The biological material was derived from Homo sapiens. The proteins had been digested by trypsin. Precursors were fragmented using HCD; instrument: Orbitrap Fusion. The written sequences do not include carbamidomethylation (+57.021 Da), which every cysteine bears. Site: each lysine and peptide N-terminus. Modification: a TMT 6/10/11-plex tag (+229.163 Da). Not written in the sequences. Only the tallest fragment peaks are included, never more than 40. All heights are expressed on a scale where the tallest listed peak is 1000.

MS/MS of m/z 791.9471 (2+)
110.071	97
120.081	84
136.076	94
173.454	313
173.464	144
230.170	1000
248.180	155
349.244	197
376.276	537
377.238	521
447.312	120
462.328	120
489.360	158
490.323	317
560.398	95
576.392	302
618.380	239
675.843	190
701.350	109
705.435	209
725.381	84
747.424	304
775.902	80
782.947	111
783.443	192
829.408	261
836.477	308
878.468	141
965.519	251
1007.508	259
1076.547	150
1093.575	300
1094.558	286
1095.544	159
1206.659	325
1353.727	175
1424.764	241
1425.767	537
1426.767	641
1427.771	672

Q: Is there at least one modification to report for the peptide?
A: Nope.

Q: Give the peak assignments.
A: [(376.276, "y1 +K"), (489.360, "y2 +L"), (576.392, "y3 +S"), (705.435, "y4 +E"), (836.477, "y5 +M"), (965.519, "y6 +E"), (1093.575, "y7 +Q"), (1206.659, "y8 +I"), (377.238, "b1 +F"), (490.323, "b2 +I"), (618.380, "b3 +Q"), (747.424, "b4 +E"), (878.468, "b5 +M"), (1007.508, "b6 +E"), (349.244, "a1"), (462.328, "a2"), (782.947, "parent-H2O^2"), (783.443, "parent-NH3^2"), (120.081, "imm F"), (230.170, "whole tag")]

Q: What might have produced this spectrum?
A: FIQEMESLK (prob. 0.99)

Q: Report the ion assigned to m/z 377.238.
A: The annotation at m/z 377.238 is b1, which stands for the first residue (F), charge 1+.

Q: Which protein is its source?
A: Cilia- and flagella-associated protein 57 (CFAP57, Q96MR6), residues 737 to 745.

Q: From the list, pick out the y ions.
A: y1, y2, y3, y4, y5, y6, y7 and y8.

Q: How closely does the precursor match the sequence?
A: Calculation gives m/z 791.9494, hence an error of -2.9 ppm.